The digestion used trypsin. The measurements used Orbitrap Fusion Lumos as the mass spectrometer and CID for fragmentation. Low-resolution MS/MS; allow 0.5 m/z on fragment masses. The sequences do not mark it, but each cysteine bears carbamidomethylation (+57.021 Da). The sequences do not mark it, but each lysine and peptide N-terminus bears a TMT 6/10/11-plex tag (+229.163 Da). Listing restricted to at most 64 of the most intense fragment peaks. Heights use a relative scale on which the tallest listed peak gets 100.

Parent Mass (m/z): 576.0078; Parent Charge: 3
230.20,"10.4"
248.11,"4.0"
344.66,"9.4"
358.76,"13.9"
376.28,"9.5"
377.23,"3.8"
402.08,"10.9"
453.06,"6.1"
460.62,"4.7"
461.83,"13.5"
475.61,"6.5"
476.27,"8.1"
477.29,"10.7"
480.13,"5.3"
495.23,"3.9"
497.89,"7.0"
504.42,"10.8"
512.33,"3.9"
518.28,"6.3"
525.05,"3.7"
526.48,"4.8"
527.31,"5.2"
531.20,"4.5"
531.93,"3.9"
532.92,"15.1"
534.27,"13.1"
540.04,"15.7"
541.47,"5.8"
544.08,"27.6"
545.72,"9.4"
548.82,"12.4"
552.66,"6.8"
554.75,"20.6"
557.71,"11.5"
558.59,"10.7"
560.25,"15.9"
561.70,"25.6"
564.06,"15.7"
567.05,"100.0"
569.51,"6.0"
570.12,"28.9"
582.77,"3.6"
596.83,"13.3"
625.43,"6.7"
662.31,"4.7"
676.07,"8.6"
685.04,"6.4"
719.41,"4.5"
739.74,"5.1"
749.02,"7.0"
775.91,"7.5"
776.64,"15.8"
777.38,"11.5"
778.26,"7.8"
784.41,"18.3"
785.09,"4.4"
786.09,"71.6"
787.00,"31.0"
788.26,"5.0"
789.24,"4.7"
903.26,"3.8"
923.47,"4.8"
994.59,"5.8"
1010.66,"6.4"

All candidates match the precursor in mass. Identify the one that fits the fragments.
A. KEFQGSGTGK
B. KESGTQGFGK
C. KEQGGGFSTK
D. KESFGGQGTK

Which one? D, KESFGGQGTK. b and y ions that find a matching peak: 8 for A, 9 for B, 9 for C and 18 for D.

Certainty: 0.99
Assigned peaks:
* 358.76 = b2^2
* 376.28 = y1
* 477.29 = y2
* 504.42 = b5^2
* 532.92 = b6^2
* 534.27 = y3
* 596.83 = b7^2
* 625.43 = b8^2
* 662.31 = y4
* 676.07 = b9^2
* 719.41 = y5
* 923.47 = y7
* 1010.66 = y8